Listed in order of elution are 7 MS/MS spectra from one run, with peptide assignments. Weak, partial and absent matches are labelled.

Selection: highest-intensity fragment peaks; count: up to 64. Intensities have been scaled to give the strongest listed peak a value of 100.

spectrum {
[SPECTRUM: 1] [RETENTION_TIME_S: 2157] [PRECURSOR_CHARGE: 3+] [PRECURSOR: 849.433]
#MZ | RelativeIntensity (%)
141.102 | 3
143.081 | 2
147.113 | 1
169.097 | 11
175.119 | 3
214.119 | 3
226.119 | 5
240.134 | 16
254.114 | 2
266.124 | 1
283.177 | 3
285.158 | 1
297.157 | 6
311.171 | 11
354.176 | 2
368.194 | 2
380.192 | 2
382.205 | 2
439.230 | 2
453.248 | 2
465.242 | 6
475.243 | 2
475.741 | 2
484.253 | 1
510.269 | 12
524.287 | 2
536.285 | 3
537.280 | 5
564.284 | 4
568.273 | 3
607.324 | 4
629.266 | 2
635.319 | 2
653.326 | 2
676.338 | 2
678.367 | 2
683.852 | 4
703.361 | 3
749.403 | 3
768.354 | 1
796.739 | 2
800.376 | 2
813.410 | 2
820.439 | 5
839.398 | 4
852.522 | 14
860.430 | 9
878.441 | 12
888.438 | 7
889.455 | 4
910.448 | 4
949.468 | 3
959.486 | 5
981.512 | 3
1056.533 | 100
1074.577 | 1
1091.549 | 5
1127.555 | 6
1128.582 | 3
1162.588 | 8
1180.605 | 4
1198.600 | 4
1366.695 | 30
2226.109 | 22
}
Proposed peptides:
#1 APGAPQVQAEEAELTVEAGHTATLR (favoured, 70%)
Identified fragments:
169.097	b(2)+
297.157	b(4)+
820.439	b(9)+
226.119	b(3)+
1180.605	y(23)-H2O++
141.102	a(2)+
749.403	b(8)+
949.468	b(10)+
175.119	y(1)+

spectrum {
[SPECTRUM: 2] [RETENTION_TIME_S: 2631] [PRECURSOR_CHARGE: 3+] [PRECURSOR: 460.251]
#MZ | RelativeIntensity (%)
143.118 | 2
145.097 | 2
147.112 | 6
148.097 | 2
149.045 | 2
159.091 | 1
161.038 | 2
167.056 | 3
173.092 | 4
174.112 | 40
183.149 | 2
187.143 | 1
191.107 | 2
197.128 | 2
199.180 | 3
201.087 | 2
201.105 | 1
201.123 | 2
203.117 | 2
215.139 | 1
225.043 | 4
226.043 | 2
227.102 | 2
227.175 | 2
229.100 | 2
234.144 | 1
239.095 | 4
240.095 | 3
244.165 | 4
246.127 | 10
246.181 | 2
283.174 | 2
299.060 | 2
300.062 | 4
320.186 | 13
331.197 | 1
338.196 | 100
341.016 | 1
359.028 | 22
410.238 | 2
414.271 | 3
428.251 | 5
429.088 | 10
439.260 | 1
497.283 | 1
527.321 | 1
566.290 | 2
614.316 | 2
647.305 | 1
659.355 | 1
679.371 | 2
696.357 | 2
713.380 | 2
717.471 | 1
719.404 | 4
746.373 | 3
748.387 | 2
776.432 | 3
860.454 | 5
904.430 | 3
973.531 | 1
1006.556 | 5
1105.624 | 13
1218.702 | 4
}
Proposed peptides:
#1 C[Carbamidomethyl]LVEK[Methyl]GDVAFVK (outside chance, 30%)
#2 C[Carbamidomethyl]LVEKGD[Methyl]VAFVK (outside chance, 5%)
Same sequence; the site is what is uncertain.
Identified fragments, taking the likeliest candidate:
1105.624	y(10)+
246.127	a(2)+
147.112	y(1)+
1006.556	y(9)+
1218.702	y(11)+
246.181	y(2)+
197.128	y(3)++
439.260	y(8)++

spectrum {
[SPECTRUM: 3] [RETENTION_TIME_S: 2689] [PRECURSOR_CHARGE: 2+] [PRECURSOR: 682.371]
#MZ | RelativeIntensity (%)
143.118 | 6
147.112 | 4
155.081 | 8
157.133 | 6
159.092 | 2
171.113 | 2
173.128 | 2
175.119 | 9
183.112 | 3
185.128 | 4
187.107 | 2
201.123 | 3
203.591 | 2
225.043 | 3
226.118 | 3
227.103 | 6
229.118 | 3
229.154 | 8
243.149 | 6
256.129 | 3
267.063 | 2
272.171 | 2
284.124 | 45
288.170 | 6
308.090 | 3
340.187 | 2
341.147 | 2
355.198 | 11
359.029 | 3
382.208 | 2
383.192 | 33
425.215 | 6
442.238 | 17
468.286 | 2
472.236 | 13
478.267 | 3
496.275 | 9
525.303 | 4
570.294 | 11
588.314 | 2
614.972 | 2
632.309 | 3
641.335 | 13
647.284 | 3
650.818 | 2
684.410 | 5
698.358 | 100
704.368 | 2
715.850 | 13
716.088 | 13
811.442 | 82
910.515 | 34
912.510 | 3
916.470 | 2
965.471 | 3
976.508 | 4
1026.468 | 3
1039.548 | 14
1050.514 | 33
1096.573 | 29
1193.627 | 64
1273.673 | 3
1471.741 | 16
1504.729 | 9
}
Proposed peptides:
#1 GLPGEVLGAQP[Oxidation]GPR (favoured, 70%)
Identified fragments:
698.358	y(7)+
811.442	y(8)+
1193.627	y(12)+
284.124	internal-PGE
910.515	y(9)+
383.192	internal-PGEV
1096.573	y(11)+
442.238	y(4)+
1039.548	y(10)+
641.335	y(6)+
570.294	y(5)+
175.119	y(1)+
496.275	internal-PGEVL
155.081	internal-PG
143.118	a(2)+
425.215	y(4)-NH3+
229.118	internal-EV
201.123	internal-EV-CO
272.171	y(2)+
171.113	b(2)+
588.314	y(12)-H2O++

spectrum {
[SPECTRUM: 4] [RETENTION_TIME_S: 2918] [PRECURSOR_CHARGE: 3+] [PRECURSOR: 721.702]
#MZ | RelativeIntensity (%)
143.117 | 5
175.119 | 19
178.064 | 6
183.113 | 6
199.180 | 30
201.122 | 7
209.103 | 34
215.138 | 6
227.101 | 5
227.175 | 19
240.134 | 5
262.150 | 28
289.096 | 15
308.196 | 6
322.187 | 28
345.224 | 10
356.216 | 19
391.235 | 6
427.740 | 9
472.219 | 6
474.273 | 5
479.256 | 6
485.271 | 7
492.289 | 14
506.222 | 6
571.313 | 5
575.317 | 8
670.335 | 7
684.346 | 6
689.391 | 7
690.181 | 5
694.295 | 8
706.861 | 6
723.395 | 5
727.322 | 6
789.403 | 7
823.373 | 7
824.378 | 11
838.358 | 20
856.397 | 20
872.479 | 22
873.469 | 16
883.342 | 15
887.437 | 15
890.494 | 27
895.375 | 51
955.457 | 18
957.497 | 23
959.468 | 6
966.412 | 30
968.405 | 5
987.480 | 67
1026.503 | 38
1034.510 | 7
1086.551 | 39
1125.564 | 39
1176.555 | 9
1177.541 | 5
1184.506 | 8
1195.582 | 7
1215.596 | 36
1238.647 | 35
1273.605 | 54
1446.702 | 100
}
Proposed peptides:
#1 LP[Oxidation]APPPVTTPPLAGGSSTEDSR (outside chance, 10%)
#2 LPAP[Oxidation]PPVTTPPLAGGSSTEDSR (outside chance, 10%)
#3 LPAPP[Oxidation]PVTTPPLAGGSSTEDSR (outside chance, 10%)
Same sequence; the site is what is uncertain.
Identified fragments, taking the likeliest candidate:
1273.605	y(13)+
895.375	y(9)+
966.412	y(10)+
262.150	y(2)+
890.494	b(9)+
872.479	b(9)-H2O+
838.358	y(8)+
175.119	y(1)+
492.289	b(5)+
1176.555	y(12)+
694.295	y(6)+
575.317	internal-P[Oxidation]APPPV
391.235	internal-PPPV
308.196	internal-PPL
506.222	y(4)+
474.273	b(5)-H2O+
571.313	b(6)-H2O+

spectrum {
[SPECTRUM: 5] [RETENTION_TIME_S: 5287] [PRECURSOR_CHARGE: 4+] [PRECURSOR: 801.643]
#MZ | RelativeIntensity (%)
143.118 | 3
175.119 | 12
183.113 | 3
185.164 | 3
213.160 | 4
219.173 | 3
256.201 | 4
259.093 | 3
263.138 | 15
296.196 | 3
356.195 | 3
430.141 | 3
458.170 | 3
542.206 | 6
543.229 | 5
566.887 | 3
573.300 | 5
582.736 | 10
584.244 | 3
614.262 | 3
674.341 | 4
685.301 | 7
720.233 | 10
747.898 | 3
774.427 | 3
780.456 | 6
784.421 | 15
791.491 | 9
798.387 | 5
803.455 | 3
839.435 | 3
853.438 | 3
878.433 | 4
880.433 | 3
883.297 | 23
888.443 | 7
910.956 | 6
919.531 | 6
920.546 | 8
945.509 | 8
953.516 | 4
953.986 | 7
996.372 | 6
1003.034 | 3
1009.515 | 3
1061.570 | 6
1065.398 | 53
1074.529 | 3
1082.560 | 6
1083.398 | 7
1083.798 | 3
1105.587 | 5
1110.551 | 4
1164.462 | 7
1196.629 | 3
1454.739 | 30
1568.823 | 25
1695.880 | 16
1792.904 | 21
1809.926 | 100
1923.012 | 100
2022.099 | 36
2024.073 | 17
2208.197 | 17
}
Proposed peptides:
#1 M[Oxidation]PC[Carbamidomethyl]AEDYLSVVLNQLC[Carbamidomethyl]VLHEK[Methyl]TPVSDR (favoured, 70%)
#2 M[Oxidation]PC[Carbamidomethyl]AEDYLSVVLNQLC[Carbamidomethyl]VLHE[Methyl]KTPVSDR (outside chance, 15%)
#3 MP[Oxidation]C[Carbamidomethyl]AEDYLSVVLNQLC[Carbamidomethyl]VLHE[Methyl]KTPVSDR (outside chance, 5%)
Same sequence; the site is what is uncertain.
Species: Homo sapiens
Identified fragments, taking the likeliest candidate:
1923.012	y(16)+
1809.926	y(15)+
1065.398	b(9)-H2O+
2022.099	y(17)+
1454.739	y(12)+
883.297	b(7)+
1792.904	y(15)-NH3+
2208.197	y(19)+
1695.880	y(14)+
784.421	y(13)++
175.119	y(1)+
720.233	b(6)+
945.509	y(8)+
1083.398	b(9)+
1164.462	b(10)-H2O+
996.372	b(8)+
1082.560	y(9)+
573.300	y(5)+
674.341	y(6)+
213.160	internal-VL
185.164	internal-VL-CO
1003.034	y(17)-NH3++
839.435	y(14)-H2O++
774.427	y(20)+++
356.195	internal-LNQ
458.170	internal-PC[Carbamidomethyl]AE

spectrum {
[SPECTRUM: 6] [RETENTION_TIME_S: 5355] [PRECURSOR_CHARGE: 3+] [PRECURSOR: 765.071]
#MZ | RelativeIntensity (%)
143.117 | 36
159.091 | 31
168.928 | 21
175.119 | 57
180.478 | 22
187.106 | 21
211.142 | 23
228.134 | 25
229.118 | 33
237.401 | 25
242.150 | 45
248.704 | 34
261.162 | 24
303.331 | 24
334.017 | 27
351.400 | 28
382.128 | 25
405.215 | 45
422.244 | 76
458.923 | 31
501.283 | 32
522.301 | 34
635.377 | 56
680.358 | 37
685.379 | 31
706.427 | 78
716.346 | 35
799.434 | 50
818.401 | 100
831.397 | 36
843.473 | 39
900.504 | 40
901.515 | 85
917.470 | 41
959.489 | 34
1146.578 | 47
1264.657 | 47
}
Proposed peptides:
#1 K[Methyl]FDLGQDVIDFTGHALALYR (probable, 90%)
Formula: C106H161N27O30
Matched intensity: 45%
Identified fragments:
818.401	b(7)+
706.427	y(6)+
422.244	y(7)++
175.119	y(1)+
635.377	y(5)+
405.215	b(3)+
917.470	b(8)+
900.504	y(8)+
843.473	y(7)+
680.358	y(12)-NH3++
522.301	y(4)+
229.118	internal-DL
501.283	y(9)++

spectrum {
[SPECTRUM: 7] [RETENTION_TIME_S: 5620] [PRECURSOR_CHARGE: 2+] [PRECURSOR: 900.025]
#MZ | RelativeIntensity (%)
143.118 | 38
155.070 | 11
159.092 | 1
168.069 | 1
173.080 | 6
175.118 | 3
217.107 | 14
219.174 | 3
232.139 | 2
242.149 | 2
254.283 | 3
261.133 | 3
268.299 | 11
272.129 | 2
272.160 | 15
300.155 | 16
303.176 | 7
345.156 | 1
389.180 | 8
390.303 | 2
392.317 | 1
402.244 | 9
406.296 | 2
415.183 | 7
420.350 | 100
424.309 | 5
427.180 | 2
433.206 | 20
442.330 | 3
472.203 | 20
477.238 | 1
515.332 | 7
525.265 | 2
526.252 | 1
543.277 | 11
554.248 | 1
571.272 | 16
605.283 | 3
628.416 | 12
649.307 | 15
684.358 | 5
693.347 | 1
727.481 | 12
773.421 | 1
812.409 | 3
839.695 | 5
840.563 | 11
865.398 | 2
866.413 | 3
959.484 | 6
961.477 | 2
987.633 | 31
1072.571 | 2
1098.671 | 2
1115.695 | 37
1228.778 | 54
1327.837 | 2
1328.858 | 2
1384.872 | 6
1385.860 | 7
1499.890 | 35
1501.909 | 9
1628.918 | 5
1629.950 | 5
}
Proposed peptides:
#1 [Carbamidomethyl]-IEDGVLQFLVLLVAGR (favoured, 75%)
#2 IE[Carbamidomethyl]DGVLQFLVLLVAGR (outside chance, 5%)
Same sequence; the site is what is uncertain.
Identified fragments, taking the likeliest candidate:
1228.778	y(11)+
143.118	a(1)+
1115.695	y(10)+
1499.890	y(14)+
987.633	y(9)+
472.203	b(4)+
300.155	b(2)+
571.272	b(5)+
272.160	a(2)+
628.416	y(6)+
727.481	y(7)+
840.563	y(8)+
543.277	a(5)+
402.244	y(4)+
515.332	y(5)+
415.183	b(3)+
303.176	y(3)+
1384.872	y(13)+
959.484	b(8)+
1628.918	y(15)+
684.358	b(6)+
175.118	y(1)+
812.409	b(7)+
242.149	internal-LQ
1098.671	y(10)-NH3+
1327.837	y(12)+
232.139	y(2)+
1072.571	b(9)+

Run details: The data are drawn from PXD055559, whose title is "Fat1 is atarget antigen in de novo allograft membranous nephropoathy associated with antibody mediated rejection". The sample is from Homo sapiens. Conditions of this sample: material: kidney allograft glomeruli (laser-microdissected, FFPE). The peptides result from digestion with trypsin. Run on Q Exactive.